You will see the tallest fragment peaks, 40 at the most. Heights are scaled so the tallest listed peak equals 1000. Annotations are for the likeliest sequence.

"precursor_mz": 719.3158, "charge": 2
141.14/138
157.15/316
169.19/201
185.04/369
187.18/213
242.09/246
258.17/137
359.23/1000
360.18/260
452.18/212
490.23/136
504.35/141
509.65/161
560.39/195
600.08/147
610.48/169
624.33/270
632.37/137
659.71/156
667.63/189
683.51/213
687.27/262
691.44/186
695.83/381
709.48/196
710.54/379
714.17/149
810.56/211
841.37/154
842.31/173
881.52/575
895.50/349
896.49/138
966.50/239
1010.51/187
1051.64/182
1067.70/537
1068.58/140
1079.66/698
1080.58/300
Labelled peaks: 359.23 -> y4, 624.33 -> y7, 810.56 -> y9, 881.52 -> y10, 1010.51 -> y11, 1067.70 -> y12, 185.04 -> b2, 242.09 -> b3, 1079.66 -> b12, 610.48 -> b7-H2O, 157.15 -> a2, 710.54 -> precursor-H2O²⁺, 360.18 -> y4 M+1, 1068.58 -> y12 M+1, 1080.58 -> b12 M+1
Candidate: LAGEGEAGEHGAPAGD (confidence 99%)
Modifications: none
Chemical formula: C58H88N18O25
Calculated mass: 1436.6168 Da
Precursor mass error: +0.2 ppm
Bonds covered: 8 of 15
Neutral mass: 1436.617 Da

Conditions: The proteins had been digested by trypsin. Peptides were fragmented with HCD and the spectra were recorded on Orbitrap Fusion. The fragment scans are low resolution (about ±0.5 m/z).